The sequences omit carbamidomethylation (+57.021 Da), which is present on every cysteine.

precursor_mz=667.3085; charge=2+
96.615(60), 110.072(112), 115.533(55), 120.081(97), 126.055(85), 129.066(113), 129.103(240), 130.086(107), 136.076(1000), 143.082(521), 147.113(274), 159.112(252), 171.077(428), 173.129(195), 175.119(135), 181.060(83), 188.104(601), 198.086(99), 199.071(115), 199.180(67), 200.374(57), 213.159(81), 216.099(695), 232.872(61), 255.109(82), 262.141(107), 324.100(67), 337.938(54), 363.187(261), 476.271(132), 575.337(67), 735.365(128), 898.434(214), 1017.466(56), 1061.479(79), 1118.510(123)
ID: NTGYYCVLTDK
Confidence: 99%
Formula: C58H88N14O20S
Precursor error: +0.3 ppm
Explained intensity: 65%
Bonds covered: 9 of 10
Taxon: Sordaria macrospora
Observed mass: 1332.602 Da
Stretches of unproven order: N1-T2
Peak annotations:
y1	147.113
y2	262.141
y3	363.187
y4	476.271
y5	575.337
y6	735.365
y7	898.434
y8	1061.479
y9	1118.510
b2	216.099
y1-H2O	129.103
y1-NH3	130.086
b2-H2O	198.086
b2-NH3	199.071
b3-H2O	255.109
a2	188.104
VL internal	213.159
YC internal	324.100
Imm-Y	136.076

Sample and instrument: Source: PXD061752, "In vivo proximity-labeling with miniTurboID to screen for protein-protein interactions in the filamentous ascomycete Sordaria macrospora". The sample originates from Sordaria macrospora. Proximity labeling (BioID) with a smaller miniTurboID biotin ligase was tested in the filamentous fungus Sordaria macrospora, using the STRIPAK interactor SCI1 as bait. Strains expressing SCI1-TurboID, SCI1-miniTurboID (complementing a sci1 deletion) or free TurboID (control) were grown in three biological replicates, and biotinylated proteins were enriched and identified by label-free LC-MS. Mycelium grown 3 days in BMM, biotin pulse; lysis, Strep-Tactin affinity capture of biotinylated proteins, SDS-PAGE, in-gel trypsin digestion, C18 StageTips; nanoLC C18 on Q Exactive HF, data-dependent top10 HCD; MaxQuant LFQ. Peptides were produced with trypsin as the protease. The mass spectrometer used for acquisition was Q Exactive HF. The software merged each recognised isotope cluster into one peak at charge 1.